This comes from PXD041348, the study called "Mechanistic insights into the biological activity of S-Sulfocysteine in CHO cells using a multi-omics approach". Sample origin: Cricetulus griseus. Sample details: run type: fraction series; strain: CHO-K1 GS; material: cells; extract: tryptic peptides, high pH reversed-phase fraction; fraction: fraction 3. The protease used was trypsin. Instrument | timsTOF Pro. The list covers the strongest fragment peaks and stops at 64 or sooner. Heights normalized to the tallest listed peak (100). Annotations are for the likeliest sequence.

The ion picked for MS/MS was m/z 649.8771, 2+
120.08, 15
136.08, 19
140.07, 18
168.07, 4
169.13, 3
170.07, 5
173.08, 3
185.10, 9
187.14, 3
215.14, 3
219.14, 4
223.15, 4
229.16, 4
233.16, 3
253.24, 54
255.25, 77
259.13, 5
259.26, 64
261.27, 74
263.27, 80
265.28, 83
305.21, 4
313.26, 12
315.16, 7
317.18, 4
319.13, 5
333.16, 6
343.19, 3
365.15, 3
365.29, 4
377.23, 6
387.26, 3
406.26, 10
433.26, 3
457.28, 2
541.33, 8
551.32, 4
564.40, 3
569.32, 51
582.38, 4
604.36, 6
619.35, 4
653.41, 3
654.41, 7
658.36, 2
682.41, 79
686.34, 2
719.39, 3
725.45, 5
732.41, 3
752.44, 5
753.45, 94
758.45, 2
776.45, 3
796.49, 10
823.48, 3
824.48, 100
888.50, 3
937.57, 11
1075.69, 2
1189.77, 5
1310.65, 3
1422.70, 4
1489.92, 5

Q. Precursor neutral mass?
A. 1297.740 Da, obtained as 2 × (m/z − 1.00728).

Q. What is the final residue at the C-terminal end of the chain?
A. L/I = leucine or isoleucine.

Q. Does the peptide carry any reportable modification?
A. Yes, this peptide has a TMTpro tag on the N-terminus.

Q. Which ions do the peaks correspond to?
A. b1 +[TMTpro]-T = 406.26; b2 +Y = 569.32; b3 +L = 682.41; b4 +A = 753.45; b5 +A = 824.48; b6 +L = 937.57; y2-H2O = 215.14; a2 = 541.33; a3 = 654.41; a4 = 725.45; a5 = 796.49; immonium Y = 136.08; intact tag = 305.21

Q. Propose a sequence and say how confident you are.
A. [TMTpro]-TYLAALETL
Probability correct: 95%

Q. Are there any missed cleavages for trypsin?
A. No site was missed.

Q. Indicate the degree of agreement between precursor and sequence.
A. The expected m/z is 649.8800, making the error -4.4 ppm.